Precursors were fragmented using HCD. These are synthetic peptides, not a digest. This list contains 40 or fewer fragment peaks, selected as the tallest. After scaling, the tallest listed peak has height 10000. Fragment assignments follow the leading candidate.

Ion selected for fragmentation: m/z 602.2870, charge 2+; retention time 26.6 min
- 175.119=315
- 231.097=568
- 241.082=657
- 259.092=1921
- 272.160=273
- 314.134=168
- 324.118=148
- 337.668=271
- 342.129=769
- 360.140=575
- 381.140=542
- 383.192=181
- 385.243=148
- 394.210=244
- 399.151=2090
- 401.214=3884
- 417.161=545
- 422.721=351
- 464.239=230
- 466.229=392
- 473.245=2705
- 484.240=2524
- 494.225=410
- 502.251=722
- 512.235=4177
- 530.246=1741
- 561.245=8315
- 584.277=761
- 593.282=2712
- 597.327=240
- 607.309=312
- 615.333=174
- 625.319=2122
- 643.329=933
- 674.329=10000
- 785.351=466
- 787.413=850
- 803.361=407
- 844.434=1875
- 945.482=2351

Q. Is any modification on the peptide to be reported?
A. Yes, it is modified: carbamidomethylation on C7.

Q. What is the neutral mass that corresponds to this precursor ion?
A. Taking the proton mass 1.00728 off the m/z and then multiplying by 2 gives 1202.559 Da.

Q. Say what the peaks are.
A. 175.12 is y1+, 401.21 is y3+, 561.25 is y4+, 674.33 is y5+, 337.67 is y5++, 787.41 is y6+, 394.21 is y6++, 844.43 is y7+, 422.72 is y7++, 945.48 is y8+, 473.25 is y8++, 259.09 is b2+, 360.14 is b3+, 417.16 is b4+, 530.25 is b5+, 643.33 is b6+, 803.36 is b7+, 464.24 is y8-H2O++, 241.08 is b2-H2O+, 342.13 is b3-H2O+, 399.15 is b4-H2O+, 512.24 is b5-H2O+, 625.32 is b6-H2O+, 785.35 is b7-H2O+, 231.10 is a2+, 502.25 is a5+, 615.33 is a6+, 593.28 is prec-H2O++, 272.16 is TGI internal, 385.24 is TGII internal

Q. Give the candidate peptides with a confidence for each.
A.
  EETGIIC[+57.0215]PER: 99%